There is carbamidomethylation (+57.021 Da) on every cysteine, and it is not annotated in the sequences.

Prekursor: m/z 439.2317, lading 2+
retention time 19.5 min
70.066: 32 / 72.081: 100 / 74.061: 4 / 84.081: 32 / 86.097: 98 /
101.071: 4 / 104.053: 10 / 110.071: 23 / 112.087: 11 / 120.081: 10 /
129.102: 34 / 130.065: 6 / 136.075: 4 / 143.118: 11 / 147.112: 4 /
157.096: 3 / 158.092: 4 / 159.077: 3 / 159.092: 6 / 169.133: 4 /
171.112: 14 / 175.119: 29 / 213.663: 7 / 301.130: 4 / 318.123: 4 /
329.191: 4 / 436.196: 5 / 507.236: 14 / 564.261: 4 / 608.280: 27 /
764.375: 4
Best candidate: LGVTATCR
Est. probability: 99%
Could also be: none
Molecular formula: C35H64N12O12S
Monoisotopic mass: 876.4487 Da
Error: +0.1 ppm
Share of listed intensity explained: 70%
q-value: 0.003
Precursor neutral mass: 876.449 Da
Residues the ladder does not order: T6-C7
Fragment annotation: 72.081: imm. V | 74.061: imm. T | 86.097: imm. L/I | 112.087: imm. R-NH3 | 129.102: int(GV-CO) | 143.118: a2 | 157.096: int(GV) | 158.092: y1-NH3 | 171.112: b2 | 175.119: y1 | 318.123: y2-NH3 | 436.196: y3 | 507.236: y4 | 608.280: y5 | 764.375: y7

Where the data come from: Sample source (organism): Hyphomicrobium sp. MC8b. Conditions of this sample: strain: MC8b; material: cells; medium: mineral minimal medium; time: exponential phase; genome: PRJEB40967. Proteins were proteolysed with trypsin. Recorded on Q Exactive HF.